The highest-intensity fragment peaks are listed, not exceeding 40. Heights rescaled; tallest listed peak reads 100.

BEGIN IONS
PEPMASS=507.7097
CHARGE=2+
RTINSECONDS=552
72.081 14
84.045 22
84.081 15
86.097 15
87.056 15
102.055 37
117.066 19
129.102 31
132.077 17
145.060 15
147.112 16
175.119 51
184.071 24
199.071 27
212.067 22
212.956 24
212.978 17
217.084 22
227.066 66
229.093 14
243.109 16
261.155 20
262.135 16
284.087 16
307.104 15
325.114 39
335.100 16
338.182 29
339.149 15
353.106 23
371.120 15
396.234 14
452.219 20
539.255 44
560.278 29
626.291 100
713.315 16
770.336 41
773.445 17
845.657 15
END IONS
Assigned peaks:
| m/z | ion |
|---|---|
| 175.119 | y1 +R |
| 338.182 | y2 +Y |
| 452.219 | y3 +N |
| 539.255 | y4 +S |
| 626.291 | y5 +S |
| 713.315 | y6 +S |
| 770.336 | y7 +G |
| 227.066 | b2-H2O |
| 284.087 | b3-H2O |
| 371.120 | b4-H2O |
| 102.055 | a1 |
| 217.084 | a2 |
| 117.066 | int. GS-CO |
| 145.060 | int. GS |
| 84.045 | imm E-H2O |
| 87.056 | imm N |
Hits: {"EDGSSSNYR": "near certain"}
Molecular formula: C39H59N13O19
Share of listed intensity explained: 53%
Backbone bonds with an ion: 7 of 8
Organism: Bos taurus
Precursor neutral mass: 1013.405 Da
Order not shown by the fragments: E1-D2

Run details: Taxon: Bos taurus. Sample conditions: strain: German Holstein; material: kidney cortex and medulla; medium: total mixed ration, 15% crude protein. The proteins were cleaved with trypsin. What were the spectra measured on? Q Exactive HF.